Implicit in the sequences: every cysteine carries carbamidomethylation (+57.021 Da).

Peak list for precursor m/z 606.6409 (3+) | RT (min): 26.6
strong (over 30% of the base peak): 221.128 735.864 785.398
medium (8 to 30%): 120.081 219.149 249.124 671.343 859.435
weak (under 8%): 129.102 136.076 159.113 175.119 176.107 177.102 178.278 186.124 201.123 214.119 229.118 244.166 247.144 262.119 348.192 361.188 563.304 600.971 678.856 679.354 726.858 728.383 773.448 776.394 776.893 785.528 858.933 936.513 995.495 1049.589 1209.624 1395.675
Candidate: TFVEESIYREFLER
How sure: 0.90
Modifications: none; Molecular formula: C83H124N20O26; Theoretical neutral mass: 1816.8996 Da; Error: +0.7 ppm; Cleavages seen: 6 of 13; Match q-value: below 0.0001; Source protein: Aldehyde dehydrogenase X, mitochondrial (Aldh1b1, Q9CZS1); Location: 327-340; Species: Mus musculus
Ion assignments: 785.398 -> y12++, 221.128 -> a2+, 735.864 -> y11++, 249.124 -> b2+, 671.343 -> y10++, 120.081 -> F immonium, 859.435 -> y13++ 13C, 219.149 -> FV-CO internal, 858.933 -> y13++, 175.119 -> y1+, 726.858 -> y11-H2O++, 247.144 -> FV internal, 136.076 -> Y immonium, 776.893 -> y12-NH3++, 348.192 -> b3+, 229.118 -> VE internal, 995.495 -> y7-NH3+, 201.123 -> SI internal, 563.304 -> y8++, 776.394 -> y12-H2O++

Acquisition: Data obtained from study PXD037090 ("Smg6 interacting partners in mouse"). Source species: Mus musculus. Sample conditions: material: chromatoid body from testis; genotype: Smg6 germ-cell conditional knockout (Ngn3-Cre); extract: DDX4 immunoprecipitation (chromatoid body isolation). Digestion protease: trypsin. The measurements used LTQ Orbitrap Elite as the mass spectrometer and HCD for fragmentation.